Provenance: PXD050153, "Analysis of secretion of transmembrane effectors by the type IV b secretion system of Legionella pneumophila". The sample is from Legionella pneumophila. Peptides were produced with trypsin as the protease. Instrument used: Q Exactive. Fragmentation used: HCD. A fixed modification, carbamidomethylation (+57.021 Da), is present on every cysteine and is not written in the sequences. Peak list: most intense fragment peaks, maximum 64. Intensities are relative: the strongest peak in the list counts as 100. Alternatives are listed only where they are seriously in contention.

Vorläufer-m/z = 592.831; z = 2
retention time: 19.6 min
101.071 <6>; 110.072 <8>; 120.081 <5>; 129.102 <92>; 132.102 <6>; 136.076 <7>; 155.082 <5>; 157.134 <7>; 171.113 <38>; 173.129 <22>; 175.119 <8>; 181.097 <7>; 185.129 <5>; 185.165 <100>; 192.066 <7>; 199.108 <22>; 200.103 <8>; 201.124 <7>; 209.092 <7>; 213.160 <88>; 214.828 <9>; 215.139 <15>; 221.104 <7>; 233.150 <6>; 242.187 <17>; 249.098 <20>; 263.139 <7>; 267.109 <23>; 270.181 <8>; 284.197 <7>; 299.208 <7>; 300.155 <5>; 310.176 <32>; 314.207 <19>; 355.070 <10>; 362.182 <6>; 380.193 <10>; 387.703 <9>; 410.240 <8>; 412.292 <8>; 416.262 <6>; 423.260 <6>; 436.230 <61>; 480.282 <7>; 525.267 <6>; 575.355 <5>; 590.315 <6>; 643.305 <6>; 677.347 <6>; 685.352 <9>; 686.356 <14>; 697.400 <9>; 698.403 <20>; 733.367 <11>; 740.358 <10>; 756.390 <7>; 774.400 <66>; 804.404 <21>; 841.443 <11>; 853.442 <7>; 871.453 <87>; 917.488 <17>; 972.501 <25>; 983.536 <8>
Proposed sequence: VITPPSKDNTL
P(correct): 0.99
PTMs: none
Elemental formula: C52H89N13O18
Explained intensity: 53%
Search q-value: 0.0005
Neutral mass: 1183.647 Da
Cleavage: one end was not made by the enzyme
Order not fixed by the main ion series: V1-I2, K7-N9
What each peak is: 132.102 [y_1]; 171.113 [internal TP-CO]; 181.097 [internal TP-H2O]; 185.165 [a_2]; 199.108 [internal TP]; 213.160 [b_2]; 215.139 [y_2-H2O]; 233.150 [y_2]; 314.207 [b_3]; 387.703 [y_7++]; 410.240 [internal PPSK]; 436.230 [y_8++]; 525.267 [internal PPSKD]; 590.315 [y_5]; 643.305 [internal PSKDNT]; 677.347 [y_6]; 756.390 [y_7-H2O]; 774.400 [y_7]; 853.442 [y_8-H2O]; 871.453 [y_8]; 972.501 [y_9]